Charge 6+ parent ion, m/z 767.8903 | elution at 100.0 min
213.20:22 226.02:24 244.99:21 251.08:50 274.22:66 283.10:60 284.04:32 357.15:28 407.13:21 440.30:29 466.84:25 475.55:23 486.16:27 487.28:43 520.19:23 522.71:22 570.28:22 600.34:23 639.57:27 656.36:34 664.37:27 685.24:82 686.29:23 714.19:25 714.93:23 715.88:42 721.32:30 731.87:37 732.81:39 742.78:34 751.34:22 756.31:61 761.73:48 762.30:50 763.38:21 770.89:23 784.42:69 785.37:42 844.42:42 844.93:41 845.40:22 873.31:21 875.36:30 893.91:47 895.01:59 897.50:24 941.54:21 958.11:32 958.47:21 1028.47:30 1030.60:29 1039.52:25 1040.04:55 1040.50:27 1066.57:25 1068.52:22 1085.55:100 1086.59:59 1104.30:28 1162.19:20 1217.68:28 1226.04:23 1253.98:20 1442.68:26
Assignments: no assignments
Possible peptides: no peptide assigned
Observed mass: 4601.298 Da

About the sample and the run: Digested with trypsin. Frag. method: HCD. The fragment scans are low resolution (about ±0.5 m/z).